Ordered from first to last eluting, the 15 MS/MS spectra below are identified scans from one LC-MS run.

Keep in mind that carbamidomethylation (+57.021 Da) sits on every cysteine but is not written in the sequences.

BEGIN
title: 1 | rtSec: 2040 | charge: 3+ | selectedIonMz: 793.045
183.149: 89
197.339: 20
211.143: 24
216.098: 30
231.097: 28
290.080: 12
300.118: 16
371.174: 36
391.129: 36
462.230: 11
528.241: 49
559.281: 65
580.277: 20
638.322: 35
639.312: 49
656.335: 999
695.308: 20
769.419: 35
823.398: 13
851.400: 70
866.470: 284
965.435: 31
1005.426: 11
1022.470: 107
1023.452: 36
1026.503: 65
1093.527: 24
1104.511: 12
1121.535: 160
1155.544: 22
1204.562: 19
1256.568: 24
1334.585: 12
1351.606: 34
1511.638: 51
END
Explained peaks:
mz,ion
462.230,y5
559.281,y6 +P
656.335,y7 +P
769.419,y8 +I
866.470,y9 +P
1026.503,y10 +C
1155.544,y11 +E
216.098,b2 +NT
580.277,b5 +NIH
695.308,b6 +D
851.400,b8 +GV
965.435,b9 +N
1022.470,b10 +G
1121.535,b11 +V
1351.606,b13 +TE
1511.638,b14 +C
638.322,y7-H2O
639.312,y7-NH3
1005.426,b10-NH3
1104.511,b11-NH3
1204.562,b12-H2O
1334.585,b13-NH3
823.398,a8
183.149,int PI-CO
211.143,int PI
231.097,int TE
290.080,int EC
371.174,int CPI
391.129,int TEC
Candidates, best first:
1. NTNIHDGVNGVTECPIPPNGGSK (very high)

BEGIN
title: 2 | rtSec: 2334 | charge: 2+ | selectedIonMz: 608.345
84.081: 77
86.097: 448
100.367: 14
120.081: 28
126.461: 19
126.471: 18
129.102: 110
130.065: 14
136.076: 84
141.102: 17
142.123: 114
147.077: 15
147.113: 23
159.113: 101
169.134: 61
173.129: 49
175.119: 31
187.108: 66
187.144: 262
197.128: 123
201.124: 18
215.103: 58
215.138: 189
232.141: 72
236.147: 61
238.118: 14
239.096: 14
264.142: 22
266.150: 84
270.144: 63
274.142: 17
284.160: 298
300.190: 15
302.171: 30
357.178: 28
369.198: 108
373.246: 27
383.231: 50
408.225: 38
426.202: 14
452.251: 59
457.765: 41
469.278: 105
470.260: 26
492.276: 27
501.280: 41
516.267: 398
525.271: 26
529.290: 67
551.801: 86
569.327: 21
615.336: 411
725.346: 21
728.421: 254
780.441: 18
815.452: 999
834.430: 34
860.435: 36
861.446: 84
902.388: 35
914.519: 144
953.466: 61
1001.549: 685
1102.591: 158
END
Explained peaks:
mz,ion
175.119,y1 +R
232.141,y2 +G
369.198,y3 +H
516.267,y4 +F
615.336,y5 +V
728.421,y6 +L
815.452,y7 +S
408.225,y7 2+
914.519,y8 +V
457.765,y8 2+
1001.549,y9 +S
501.280,y9 2+
1102.591,y10 +T
551.801,y10 2+
215.138,b2 +IT
302.171,b3 +S
492.276,y9-H2O 2+
197.128,b2-H2O
284.160,b3-H2O
383.231,b4-H2O
470.260,b5-H2O
187.144,a2
159.113,int SV-CO
173.129,int SL-CO
187.108,int SV
201.124,int SL
300.190,int VSL
86.097,immonium L/I
120.081,immonium F
Candidates, best first:
1. ITSVSLVFHGR (very high)

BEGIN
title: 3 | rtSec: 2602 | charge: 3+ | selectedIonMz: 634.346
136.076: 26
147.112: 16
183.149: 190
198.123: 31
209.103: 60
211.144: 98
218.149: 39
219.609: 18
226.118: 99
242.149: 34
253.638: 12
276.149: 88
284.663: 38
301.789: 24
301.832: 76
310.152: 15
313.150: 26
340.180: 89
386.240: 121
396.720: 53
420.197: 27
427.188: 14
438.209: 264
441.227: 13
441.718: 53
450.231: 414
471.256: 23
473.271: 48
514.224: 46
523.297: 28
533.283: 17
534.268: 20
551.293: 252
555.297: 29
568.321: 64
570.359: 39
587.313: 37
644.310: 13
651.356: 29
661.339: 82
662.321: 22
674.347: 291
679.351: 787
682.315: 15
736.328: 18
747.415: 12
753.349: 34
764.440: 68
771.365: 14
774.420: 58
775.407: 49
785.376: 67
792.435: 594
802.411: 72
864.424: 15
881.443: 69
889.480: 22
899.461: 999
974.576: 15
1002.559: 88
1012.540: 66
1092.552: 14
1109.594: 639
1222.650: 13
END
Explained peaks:
mz,ion
147.112,y1 +K
218.149,y2 +A
386.240,y4 +PA
473.271,y5 +S
587.313,y6 +N
674.347,y7 +S
802.411,y8 +Q
899.461,y9 +P
450.231,y9 2+
1012.540,y10 +L
1109.594,y11 +P
555.297,y11 2+
209.103,b2 +HA
310.152,b3 +T
438.209,b4 +Q
219.609,b4 2+
551.293,b5 +L
276.149,b5 2+
679.351,b6 +Q
340.180,b6 2+
792.435,b7 +I
396.720,b7 2+
889.480,b8 +P
1002.559,b9 +L
785.376,y8-NH3
881.443,y9-H2O
441.227,y9-H2O 2+
441.718,y9-NH3 2+
1092.552,y11-NH3
420.197,b4-H2O
533.283,b5-H2O
534.268,b5-NH3
661.339,b6-H2O
662.321,b6-NH3
774.420,b7-H2O
775.407,b7-NH3
523.297,a5
651.356,a6
764.440,a7
974.576,a9
183.149,int IP-CO
198.123,int PQ-CO
211.144,int IP
226.118,int PQ
242.149,int QL
313.150,int PQS
471.256,int TQLQ
514.224,int PQSNS
Candidates, best first:
1. HATQLQIPLPQSNSPAAK (very high)

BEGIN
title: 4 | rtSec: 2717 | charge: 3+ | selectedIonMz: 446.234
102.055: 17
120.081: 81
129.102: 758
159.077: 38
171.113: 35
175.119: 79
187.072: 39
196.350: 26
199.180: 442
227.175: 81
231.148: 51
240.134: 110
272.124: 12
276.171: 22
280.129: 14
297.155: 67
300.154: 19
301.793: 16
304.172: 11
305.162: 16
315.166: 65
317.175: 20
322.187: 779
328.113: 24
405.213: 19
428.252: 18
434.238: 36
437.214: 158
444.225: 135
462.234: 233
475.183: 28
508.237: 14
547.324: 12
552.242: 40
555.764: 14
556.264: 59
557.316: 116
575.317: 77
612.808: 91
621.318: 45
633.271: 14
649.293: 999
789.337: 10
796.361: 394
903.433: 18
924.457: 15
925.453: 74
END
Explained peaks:
mz,ion
175.119,y1 +R
322.187,y2 +F
437.214,y3 +D
552.242,y4 +D
649.293,y5 +P
796.361,y6 +F
924.457,y7 +K
555.764,y9 2+ +GE
227.175,b2 +IL
305.162,y2-NH3
199.180,a2
159.077,int GE-CO
171.113,int LG
187.072,int GE
276.171,int KF
297.155,int GEK-H2O
300.154,int LGE
315.166,int GEK
328.113,int PDD
405.213,int EKF
428.252,int LGEK
462.234,int GEKF
475.183,int FPDD
102.055,immonium E
120.081,immonium F
Candidates, best first:
1. ILGEKFPDDFR (very high)

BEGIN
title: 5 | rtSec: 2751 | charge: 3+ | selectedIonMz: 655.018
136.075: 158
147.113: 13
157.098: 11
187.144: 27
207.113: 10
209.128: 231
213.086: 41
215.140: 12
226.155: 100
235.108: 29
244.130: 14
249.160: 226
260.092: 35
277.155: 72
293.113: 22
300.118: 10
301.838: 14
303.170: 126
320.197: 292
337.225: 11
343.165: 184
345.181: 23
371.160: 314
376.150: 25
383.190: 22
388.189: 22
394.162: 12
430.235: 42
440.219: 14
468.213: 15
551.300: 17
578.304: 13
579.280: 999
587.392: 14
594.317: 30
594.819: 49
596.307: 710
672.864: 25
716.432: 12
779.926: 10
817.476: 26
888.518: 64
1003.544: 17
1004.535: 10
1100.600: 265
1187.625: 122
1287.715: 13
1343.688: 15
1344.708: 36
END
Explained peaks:
mz,ion
147.113,y1 +K
587.392,y5
716.432,y6 +E
817.476,y7 +T
888.518,y8 +A
1003.544,y9 +D
1100.600,y10 +P
1187.625,y11 +S
594.317,y11 2+
277.155,b2 +LY
388.189,b3-H2O
249.160,a2
244.130,int GVS
300.118,int SPD
371.160,int SPDA
376.150,int YET-H2O
394.162,int YET
136.075,immonium Y
Candidates, best first:
1. LYETLGVSPDATEAQLKK (very high)

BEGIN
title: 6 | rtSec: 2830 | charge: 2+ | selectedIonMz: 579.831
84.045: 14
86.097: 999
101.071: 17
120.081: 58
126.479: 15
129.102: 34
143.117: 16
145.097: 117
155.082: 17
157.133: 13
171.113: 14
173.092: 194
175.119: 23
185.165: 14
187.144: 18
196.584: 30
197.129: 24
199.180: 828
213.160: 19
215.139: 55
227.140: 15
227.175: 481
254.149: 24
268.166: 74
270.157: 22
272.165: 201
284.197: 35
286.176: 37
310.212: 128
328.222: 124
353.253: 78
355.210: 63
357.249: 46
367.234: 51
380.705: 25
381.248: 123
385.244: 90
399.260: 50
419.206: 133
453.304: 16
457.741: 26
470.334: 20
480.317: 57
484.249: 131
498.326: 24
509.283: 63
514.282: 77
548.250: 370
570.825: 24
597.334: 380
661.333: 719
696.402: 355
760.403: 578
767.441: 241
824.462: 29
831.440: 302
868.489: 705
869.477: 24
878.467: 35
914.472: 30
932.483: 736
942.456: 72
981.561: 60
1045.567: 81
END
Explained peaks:
mz,ion
175.119,y1 +R
419.206,y3 +M[+15.9949]P
548.250,y4 +E
661.333,y5 +L
760.403,y6 +V
380.705,y6 2+
831.440,y7 +A
932.483,y8 +T
1045.567,y9 +L
227.175,b2 +IL
328.222,b3 +T
399.260,b4 +A
498.326,b5 +V
355.210,y3-CH4SO
484.249,y4-CH4SO
597.334,y5-CH4SO
696.402,y6-CH4SO
767.441,y7-CH4SO
868.489,y8-CH4SO
914.472,y8-H2O
457.741,y8-H2O 2+
514.282,y9-H2O 2+
310.212,b3-H2O
381.248,b4-H2O
480.317,b5-H2O
869.477,b8-H2O
199.180,a2
470.334,a5
570.825,precursor-H2O 2+
143.117,int AV-CO
145.097,int TA-CO
155.082,int TA-H2O
171.113,int AV
173.092,int TA
185.165,int VL-CO
187.144,int LT-CO
197.129,int LT-H2O
213.160,int VL
215.139,int LT
268.166,int LTA-H2O
284.197,int AVL
286.176,int LTA
385.244,int LTAV
84.045,immonium E-H2O
86.097,immonium L/I
Candidates, best first:
1. ILTAVLEM[+15.9949]PR (very high)

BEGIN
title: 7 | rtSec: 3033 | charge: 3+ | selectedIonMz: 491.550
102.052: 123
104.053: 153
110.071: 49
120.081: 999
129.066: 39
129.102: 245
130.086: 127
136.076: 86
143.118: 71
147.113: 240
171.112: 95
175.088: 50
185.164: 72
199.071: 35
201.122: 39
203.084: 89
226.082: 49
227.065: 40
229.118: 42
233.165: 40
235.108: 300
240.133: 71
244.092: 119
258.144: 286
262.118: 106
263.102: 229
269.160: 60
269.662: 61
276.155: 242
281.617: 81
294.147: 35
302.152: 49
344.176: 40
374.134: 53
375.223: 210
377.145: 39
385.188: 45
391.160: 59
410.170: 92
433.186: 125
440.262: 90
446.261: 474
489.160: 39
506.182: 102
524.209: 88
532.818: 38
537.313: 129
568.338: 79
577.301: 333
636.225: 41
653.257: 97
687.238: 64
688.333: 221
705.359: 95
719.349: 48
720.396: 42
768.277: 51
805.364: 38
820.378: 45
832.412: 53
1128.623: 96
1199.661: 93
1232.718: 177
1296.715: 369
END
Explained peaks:
mz,ion
147.113,y1 +K
276.155,y2 +E
375.223,y3 +V
446.261,y4 +A
577.301,y5 +M
705.359,y6 +Q
820.378,y7 +D
263.102,b2 +FD
410.170,b3 +F
524.209,b4 +N
653.257,b5 +E
768.277,b6 +D
129.102,y1-H2O
130.086,y1-NH3
258.144,y2-H2O
688.333,y6-NH3
344.176,y6-H2O 2+
636.225,b5-NH3
235.108,a2
143.118,int AV-CO
171.112,int AV
175.088,int MA-CO
201.122,int VE-CO
203.084,int MA
226.082,int NE-H2O
229.118,int VE
244.092,int NE
262.118,int FN
302.152,int MAV
377.145,int DFN
391.160,int FNE
104.053,immonium M
120.081,immonium F
Candidates, best first:
1. FDFNEDQMAVEK (very high)

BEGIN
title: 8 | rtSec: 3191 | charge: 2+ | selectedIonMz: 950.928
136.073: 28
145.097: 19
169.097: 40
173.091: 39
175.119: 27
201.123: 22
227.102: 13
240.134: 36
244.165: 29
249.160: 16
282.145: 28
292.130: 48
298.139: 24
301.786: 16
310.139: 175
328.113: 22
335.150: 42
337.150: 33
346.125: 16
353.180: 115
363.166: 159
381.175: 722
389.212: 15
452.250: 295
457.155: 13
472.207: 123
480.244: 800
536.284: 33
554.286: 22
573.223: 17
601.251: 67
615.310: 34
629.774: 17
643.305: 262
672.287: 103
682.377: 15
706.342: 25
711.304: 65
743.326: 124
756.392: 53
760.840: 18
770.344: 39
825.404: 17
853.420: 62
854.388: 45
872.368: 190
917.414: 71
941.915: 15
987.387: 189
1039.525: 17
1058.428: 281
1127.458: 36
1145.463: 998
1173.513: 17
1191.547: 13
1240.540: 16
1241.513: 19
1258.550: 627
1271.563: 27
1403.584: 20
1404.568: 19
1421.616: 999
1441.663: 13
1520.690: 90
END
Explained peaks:
mz,ion
175.119,y1 +R
335.150,y2 +C
472.207,y3 +H
601.251,y4 +E
672.287,y5 +A
743.326,y6 +A
872.368,y7 +E
987.387,y8 +D
1058.428,y9 +A
1145.463,y10 +S
1258.550,y11 +L
629.774,y11 2+
1421.616,y12 +Y
711.304,y12 2+
1520.690,y13 +V
760.840,y13 2+
310.139,b3 +[-17.0265]-QPT
381.175,b4 +A
480.244,b5 +V
643.305,b6 +Y
756.392,b7 +L
1127.458,y10-H2O
1240.540,y11-H2O
1241.513,y11-NH3
1403.584,y12-H2O
1404.568,y12-NH3
292.130,b3-H2O
363.166,b4-H2O
825.404,b8-H2O
282.145,a3
353.180,a4
452.250,a5
615.310,a6
941.915,precursor-H2O 2+
145.097,int TA-CO
173.091,int TA
201.123,int LS
Candidates, best first:
1. [-17.0265]-QPTAVYLSADEAAEHCR (very high)

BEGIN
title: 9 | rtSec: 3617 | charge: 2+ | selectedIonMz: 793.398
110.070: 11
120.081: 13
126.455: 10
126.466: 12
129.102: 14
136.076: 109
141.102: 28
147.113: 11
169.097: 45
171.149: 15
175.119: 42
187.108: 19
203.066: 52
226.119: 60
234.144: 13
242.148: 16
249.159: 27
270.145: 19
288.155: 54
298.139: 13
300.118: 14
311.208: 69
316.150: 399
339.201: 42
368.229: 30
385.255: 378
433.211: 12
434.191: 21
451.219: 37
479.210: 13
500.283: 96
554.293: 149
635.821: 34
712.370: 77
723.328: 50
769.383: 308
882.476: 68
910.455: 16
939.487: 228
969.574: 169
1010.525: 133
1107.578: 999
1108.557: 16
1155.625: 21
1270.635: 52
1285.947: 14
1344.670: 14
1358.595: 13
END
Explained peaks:
mz,ion
175.119,y1 +R
385.255,y3 +PI
500.283,y4 +D
769.383,y7 +GPD
939.487,y9 +GL
1010.525,y10 +A
1107.578,y11 +P
554.293,y11 2+
1270.635,y12 +Y
635.821,y12 2+
203.066,b2 +SD
316.150,b3 +L
479.210,b4 +Y
368.229,y3-NH3
298.139,b3-H2O
288.155,a3
451.219,a4
141.102,int PA-CO
169.097,int PA
226.119,int PAG
242.148,int AGL
339.201,int PAGL
136.076,immonium Y
Candidates, best first:
1. SDLYPAGLGPDDPIR (very high)

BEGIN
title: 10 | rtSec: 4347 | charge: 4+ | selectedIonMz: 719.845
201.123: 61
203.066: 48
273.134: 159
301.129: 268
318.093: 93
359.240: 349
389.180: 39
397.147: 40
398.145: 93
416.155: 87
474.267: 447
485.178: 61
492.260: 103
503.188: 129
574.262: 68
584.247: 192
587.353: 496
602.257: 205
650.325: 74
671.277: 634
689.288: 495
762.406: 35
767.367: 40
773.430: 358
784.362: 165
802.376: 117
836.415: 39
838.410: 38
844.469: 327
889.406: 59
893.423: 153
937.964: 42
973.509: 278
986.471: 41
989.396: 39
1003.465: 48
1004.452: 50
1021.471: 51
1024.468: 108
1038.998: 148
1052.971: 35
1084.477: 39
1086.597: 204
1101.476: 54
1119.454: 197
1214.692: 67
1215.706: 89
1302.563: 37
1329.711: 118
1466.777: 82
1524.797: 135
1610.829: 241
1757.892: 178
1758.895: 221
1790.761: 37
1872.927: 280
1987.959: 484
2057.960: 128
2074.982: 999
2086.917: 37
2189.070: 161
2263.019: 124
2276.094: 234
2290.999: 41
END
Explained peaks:
mz,ion
359.240,y3 +AIR
474.267,y4 +D
587.353,y5 +I
773.430,y6 +W
844.469,y7 +A
973.509,y8 +E
1086.597,y9 +L
1214.692,y10 +K
1329.711,y11 +D
1466.777,y12 +H
762.406,y13 2+ +G
1610.829,y14 +S
1757.892,y15 +F
1872.927,y16 +D
1987.959,y17 +D
2074.982,y18 +S
301.129,b2 +HY
416.155,b3 +D
503.188,b4 +S
602.257,b5 +V
689.288,b6 +S
802.376,b7 +I
889.406,b8 +S
1119.454,b10 +DD
1790.761,b16
2057.960,y18-NH3
398.145,b3-H2O
485.178,b4-H2O
584.247,b5-H2O
671.277,b6-H2O
784.362,b7-H2O
2086.917,b19-NH3
273.134,a2
574.262,a5
201.123,int SI
203.066,int DS
318.093,int SDD
397.147,int SGHD
1758.895,y15 isotope
Candidates, best first:
1. HYDSVSISDDFSGHDKLEAWIDAIR (very high)

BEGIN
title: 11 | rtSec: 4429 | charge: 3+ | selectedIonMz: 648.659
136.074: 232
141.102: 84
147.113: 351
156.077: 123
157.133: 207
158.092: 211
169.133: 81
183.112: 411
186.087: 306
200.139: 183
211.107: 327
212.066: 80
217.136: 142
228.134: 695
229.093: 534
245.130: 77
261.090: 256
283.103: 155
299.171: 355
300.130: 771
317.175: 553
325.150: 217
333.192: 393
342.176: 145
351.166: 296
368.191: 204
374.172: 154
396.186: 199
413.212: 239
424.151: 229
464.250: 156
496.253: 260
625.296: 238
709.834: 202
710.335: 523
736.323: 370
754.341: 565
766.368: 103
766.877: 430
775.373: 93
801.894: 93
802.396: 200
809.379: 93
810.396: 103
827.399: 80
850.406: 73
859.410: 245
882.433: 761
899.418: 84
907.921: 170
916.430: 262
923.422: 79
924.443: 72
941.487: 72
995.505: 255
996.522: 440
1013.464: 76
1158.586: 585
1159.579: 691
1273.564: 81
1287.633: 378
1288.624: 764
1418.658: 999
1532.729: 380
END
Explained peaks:
mz,ion
147.113,y1 +K
333.192,y2 +W
496.253,y3 +Y
625.296,y4 +E
754.341,y5 +E
882.433,y6 +K
995.505,y7 +I
1158.586,y8 +Y
1287.633,y9 +E
1418.658,y10 +M
709.834,y10 2+
766.368,y11 2+ +I
801.894,y12 2+ +A
228.134,b2 +IN
342.176,b3 +N
413.212,b4 +A
899.418,b14 2+
736.323,y5-H2O
850.406,y13-NH3 2+
211.107,b2-NH3
325.150,b3-NH3
396.186,b4-NH3
200.139,a2
158.092,int NA-CO
186.087,int NA
217.136,int IM-CO
229.093,int NN
245.130,int IM
261.090,int ME
299.171,int NAI
300.130,int NNA
374.172,int IME
424.151,int MEY
136.074,immonium Y
1159.579,y8 isotope
Candidates, best first:
1. INNAIMEYIKEEYWK (very high)

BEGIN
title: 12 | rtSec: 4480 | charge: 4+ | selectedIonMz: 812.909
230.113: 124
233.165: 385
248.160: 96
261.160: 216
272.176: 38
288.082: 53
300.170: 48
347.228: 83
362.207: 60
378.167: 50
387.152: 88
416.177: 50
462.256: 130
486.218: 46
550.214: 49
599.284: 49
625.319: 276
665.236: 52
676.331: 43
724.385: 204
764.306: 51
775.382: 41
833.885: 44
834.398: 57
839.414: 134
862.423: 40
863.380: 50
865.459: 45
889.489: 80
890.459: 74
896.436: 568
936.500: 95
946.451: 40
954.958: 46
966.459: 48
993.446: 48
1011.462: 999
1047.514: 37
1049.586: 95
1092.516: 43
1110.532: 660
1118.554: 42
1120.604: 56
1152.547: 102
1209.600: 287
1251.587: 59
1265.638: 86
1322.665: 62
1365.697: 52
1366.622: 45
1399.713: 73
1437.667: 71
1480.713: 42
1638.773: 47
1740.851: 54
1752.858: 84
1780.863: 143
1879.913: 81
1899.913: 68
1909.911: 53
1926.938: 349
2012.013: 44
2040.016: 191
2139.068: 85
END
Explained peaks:
mz,ion
248.160,y2 +TK
347.228,y3 +V
462.256,y4 +D
625.319,y5 +Y
724.385,y6 +V
839.414,y7 +D
896.436,y8 +G
1011.462,y9 +D
1110.532,y10 +V
1209.600,y11 +V
261.160,b2 +IF
362.207,b3 +T
676.331,b6 +QAD
862.423,b8 +VS
1740.851,b16
1926.938,b17 +W
2040.016,b18 +I
2139.068,b19 +V
993.446,y9-H2O
1092.516,y10-H2O
1909.911,b17-NH3
954.958,b17-H2O 2+
233.165,a2
2012.013,a18
230.113,int TQ
272.176,int LW-CO
288.082,int DGD
300.170,int LW
378.167,int DVY
387.152,int VDGD
416.177,int TQAD
599.284,int PDSLW
Candidates, best first:
1. IFTQADVSSHNKPDSLWIVVDGDVYDVTK (very high)

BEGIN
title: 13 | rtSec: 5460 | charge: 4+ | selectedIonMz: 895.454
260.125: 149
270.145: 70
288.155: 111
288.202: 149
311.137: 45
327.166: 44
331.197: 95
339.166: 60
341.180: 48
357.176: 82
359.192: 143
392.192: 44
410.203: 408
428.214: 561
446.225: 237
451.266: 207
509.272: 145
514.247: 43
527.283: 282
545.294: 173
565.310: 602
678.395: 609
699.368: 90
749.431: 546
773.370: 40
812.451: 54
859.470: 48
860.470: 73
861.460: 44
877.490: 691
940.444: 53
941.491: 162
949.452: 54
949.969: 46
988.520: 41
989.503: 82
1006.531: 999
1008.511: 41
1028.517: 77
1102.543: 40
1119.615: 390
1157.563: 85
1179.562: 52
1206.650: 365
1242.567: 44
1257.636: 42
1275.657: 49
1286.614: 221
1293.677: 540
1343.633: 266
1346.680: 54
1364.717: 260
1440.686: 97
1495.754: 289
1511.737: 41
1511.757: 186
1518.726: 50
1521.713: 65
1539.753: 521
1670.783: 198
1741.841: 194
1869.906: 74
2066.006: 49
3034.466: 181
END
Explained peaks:
mz,ion
288.202,y2 +LR
451.266,y3 +Y
565.310,y4 +N
678.395,y5 +I
749.431,y6 +A
877.490,y7 +Q
1006.531,y8 +E
1119.615,y9 +L
1206.650,y10 +S
1293.677,y11 +S
1364.717,y12 +A
1495.754,y13 +M
288.155,b3 +SVT
446.225,b5 +SA
545.294,b6 +V
860.470,y7-NH3
988.520,y8-H2O
989.503,y8-NH3
1275.657,y11-H2O
270.145,b3-H2O
357.176,b4-H2O
428.214,b5-H2O
527.283,b6-H2O
1869.906,b19-H2O
260.125,int TSA
359.192,int VTSA
514.247,int PSLSE
Candidates, best first:
1. SVTSAVPSLSEGKLESEEGPVMASSLEQAINYLR (high)

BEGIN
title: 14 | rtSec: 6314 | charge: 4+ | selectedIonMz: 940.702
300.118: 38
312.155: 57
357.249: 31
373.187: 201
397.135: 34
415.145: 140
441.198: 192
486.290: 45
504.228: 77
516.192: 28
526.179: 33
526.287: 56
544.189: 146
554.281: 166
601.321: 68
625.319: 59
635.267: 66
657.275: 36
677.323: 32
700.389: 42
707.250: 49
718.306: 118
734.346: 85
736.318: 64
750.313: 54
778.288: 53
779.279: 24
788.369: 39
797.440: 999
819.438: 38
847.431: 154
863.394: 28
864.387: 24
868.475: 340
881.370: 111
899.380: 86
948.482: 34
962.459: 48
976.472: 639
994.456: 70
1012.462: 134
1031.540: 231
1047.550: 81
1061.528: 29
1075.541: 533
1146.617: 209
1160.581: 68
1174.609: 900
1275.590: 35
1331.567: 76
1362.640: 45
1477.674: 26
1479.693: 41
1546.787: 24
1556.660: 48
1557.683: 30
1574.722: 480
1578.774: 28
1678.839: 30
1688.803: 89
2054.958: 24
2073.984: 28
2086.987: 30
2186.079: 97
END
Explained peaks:
mz,ion
357.249,y3 +IPK
486.290,y4 +E
601.321,y5 +D
700.389,y6 +V
797.440,y7 +P
868.475,y8 +A
1031.540,y9 +Y
1160.581,y10 +E
1362.640,y12 +SD
1477.674,y13 +D
1574.722,y14 +P
677.323,b5
734.346,b6 +G
847.431,b7 +I
976.472,b8 +E
1075.541,b9 +V
1174.609,b10 +V
1546.787,b13 +PFQ
2186.079,b18
1557.683,y14-NH3
2054.958,b17-H2O
819.438,a7
948.482,a8
1047.550,a9
1146.617,a10
300.118,int PDS
312.155,int PVD
373.187,int PFQ
415.145,int PDSD
441.198,int PVDE
504.228,int PFQM
544.189,int PDSDE
554.281,int PVDEI
635.267,int PFQMM
707.250,int PDSDEY
736.318,int PFQMMT
Candidates, best first:
1. YRDELGIEVVPFQMMTYLPDSDEYAPVDEIPK (very high)

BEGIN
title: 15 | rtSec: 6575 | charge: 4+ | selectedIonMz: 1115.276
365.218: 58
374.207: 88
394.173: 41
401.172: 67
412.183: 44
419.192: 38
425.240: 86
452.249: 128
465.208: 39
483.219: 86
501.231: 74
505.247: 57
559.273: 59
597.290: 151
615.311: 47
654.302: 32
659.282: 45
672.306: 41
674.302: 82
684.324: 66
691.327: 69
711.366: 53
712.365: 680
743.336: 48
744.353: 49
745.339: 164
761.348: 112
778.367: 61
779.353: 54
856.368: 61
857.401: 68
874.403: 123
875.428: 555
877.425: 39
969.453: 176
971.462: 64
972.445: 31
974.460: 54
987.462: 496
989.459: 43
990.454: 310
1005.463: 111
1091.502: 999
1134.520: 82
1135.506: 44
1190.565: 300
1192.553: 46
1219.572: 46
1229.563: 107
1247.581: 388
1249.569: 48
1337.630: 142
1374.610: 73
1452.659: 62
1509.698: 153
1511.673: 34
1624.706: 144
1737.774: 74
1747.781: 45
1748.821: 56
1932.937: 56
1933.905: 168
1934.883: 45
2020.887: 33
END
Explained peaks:
mz,ion
365.218,y3 +AFK
452.249,y4 +S
615.311,y5 +Y
712.365,y6 +P
875.428,y7 +Y
990.454,y8 +D
1091.502,y9 +T
1190.565,y10 +V
1337.630,y11 +F
1452.659,y12 +D
1509.698,y13 +G
1624.706,y14 +D
1737.774,y15 +I
1933.905,y17 +PV
987.462,b9
1247.581,b11 +PY
1747.781,b17
874.403,b17 2+
1219.572,b22 2+
972.445,y8-H2O
654.302,b6-H2O
856.368,b8-H2O
969.453,b9-H2O
1229.563,b11-H2O
779.353,b15-H2O 2+
374.207,int IPY
419.192,int GDFV
425.240,int PVID
501.231,int PGSSTA
505.247,int PIYM
597.290,int PVIDGD
691.327,int PIYMW
Candidates, best first:
1. EIADKDSDIPYPGSSTAPIYMWSPVIDGDFVTDYPYSAFK (high)

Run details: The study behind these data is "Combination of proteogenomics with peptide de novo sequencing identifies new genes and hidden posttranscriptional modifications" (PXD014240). Sample species: Sordaria macrospora. Sample conditions: strain: R19027 (wild type); genotype: wild type; genome: PRJNA391581; material: mycelium; time: 7 days; medium: BMM liquid medium; method: trypsin digestion, pH 8. Cleavage enzyme: trypsin.